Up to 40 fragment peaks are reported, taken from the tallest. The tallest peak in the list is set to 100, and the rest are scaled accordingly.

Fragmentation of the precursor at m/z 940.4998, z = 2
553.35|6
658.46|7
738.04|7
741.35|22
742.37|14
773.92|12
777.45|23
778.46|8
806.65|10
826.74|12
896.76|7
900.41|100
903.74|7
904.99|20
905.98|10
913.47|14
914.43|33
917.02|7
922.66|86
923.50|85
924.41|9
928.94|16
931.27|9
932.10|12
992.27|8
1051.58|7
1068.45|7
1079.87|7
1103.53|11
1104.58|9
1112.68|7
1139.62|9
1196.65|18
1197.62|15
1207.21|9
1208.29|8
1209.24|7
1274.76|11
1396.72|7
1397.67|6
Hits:
#1 EVAALSLGAQYPTLAAAPH, 80%
#2 other, 20%
Labelled peaks:
| m/z | ion |
|---|---|
| 553.35 | b6-H2O |
| 741.35 | b8 |
| 742.37 | b8 iso1 |
| 777.45 | y8 |
| 778.46 | y8 iso1 |
| 826.74 | y17^2+ |
| 1051.58 | y10-NH3 |
| 1068.45 | y10 |
| 1103.53 | b11 |
| 1104.58 | b11 iso1 |
| 1139.62 | y11 |
| 1196.65 | y12 |
| 1197.62 | y12 iso1 |

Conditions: Source species: Chlamydomonas reinhardtii. Co-fractionation mass spectrometry (CF-MS) of Chlamydomonas reinhardtii native protein extracts, used to find conserved plant protein complexes. Whole-organism extract of strain UTEX 90 was separated by size exclusion and by ion exchange chromatography. An attempted nuclear extract of the cell-wall-less strain UTEX 2337 was separated by size exclusion. Each fraction was analysed by LC-MS/MS. Experimental condition: run type: fraction series; strain: UTEX 2337 (cell wall-less); material: whole cells; extract: nuclear extract (CelLytic PN kit); method: size exclusion fractionation (BioSep-SEC-s4000), Orbitrap Fusion; fraction: 14. The proteins were cleaved with trypsin. MS2 resolution: low (0.5 m/z tolerance).